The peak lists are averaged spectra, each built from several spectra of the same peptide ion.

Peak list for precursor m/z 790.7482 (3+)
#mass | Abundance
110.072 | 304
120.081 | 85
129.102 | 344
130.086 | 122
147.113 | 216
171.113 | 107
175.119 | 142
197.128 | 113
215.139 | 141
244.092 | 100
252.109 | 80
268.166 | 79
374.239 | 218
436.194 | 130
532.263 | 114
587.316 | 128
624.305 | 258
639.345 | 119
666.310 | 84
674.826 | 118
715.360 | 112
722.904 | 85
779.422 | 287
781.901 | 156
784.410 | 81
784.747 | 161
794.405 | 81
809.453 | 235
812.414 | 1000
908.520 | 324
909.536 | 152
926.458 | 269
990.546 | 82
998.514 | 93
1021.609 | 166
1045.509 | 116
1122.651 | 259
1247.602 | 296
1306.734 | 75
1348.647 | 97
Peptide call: KGGPLADGIVITPSHN[Deamidated]PPEDGGIK, 90%
Formula: C104H168N28O35 | Cleavages seen: 10 of 23 | Protein: Phosphoglucomutase (pgm, P36938) | Position in protein: 133-156 | Order not shown by the fragments: K1-D7, G8-I9, P13-S14, H15-N16, P18-D20, G21-I23
Peak annotations: {"H immonium": 110.072, "y1-H2O": 129.102, "y1-NH3": 130.086, "y1": 147.113, "int. GI": 171.113, "int. IT-H2O": 197.128, "int. IT": 215.139, "int. ADG": 244.092, "int. GPL": 268.166, "y4": 374.239, "b7": 639.345, "y13-H2O++": 666.310, "y7": 715.360, "prec-H2O+++": 784.747, "y8-H2O": 794.405, "b9": 809.453, "y8": 812.414, "b10": 908.520, "b10 iso1": 909.536, "b11": 1021.609, "b12": 1122.651, "b14": 1306.734}

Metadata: Origin (species): Escherichia coli. Fragmentation was done with HCD.